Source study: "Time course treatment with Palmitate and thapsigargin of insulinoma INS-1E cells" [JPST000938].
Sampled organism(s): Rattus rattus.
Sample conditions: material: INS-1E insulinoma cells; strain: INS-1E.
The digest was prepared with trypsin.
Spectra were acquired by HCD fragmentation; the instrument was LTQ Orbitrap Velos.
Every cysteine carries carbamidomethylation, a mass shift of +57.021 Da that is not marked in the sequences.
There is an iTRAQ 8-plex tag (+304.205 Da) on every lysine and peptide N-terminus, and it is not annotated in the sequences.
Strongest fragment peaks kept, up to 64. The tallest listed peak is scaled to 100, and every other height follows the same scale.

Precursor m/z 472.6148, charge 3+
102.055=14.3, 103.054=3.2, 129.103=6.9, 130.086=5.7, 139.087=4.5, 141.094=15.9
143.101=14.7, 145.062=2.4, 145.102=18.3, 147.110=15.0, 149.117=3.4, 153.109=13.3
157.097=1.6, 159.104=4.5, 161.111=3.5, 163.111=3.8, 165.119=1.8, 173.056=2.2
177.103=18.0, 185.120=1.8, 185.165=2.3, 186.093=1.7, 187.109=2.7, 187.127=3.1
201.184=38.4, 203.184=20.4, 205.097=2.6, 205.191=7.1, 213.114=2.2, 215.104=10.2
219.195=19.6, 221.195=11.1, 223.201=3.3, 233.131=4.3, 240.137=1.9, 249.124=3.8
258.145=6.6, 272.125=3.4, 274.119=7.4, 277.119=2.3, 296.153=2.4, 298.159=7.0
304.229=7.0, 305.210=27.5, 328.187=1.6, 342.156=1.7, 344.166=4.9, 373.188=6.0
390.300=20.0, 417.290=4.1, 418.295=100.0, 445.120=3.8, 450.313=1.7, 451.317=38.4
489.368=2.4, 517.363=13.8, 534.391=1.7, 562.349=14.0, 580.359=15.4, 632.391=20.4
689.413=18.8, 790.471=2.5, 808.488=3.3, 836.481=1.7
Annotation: 451.317 y1 +K; 580.359 y2 +E; 418.295 b1 +I; 517.363 b2 +V; 632.391 b3 +D; 689.413 b4 +G; 836.481 b5 +F; 562.349 y2-H2O; 390.300 a1; 489.368 a2; 808.488 a5; 272.125 int. VDG; 102.055 immonium E; 305.210 tag ion
Plausible peptides:
1. IVDGFEK (0.99)
Chemical formula: C51[13C]14H106N14[15N]2O18
Precursor mass error: -3.9 ppm
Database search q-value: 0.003
From protein: Transforming, acidic coiled-coil containing protein 3 (Tacc3, A0A8I5Y652)
Residues: 534-540
Stretches of unproven order: none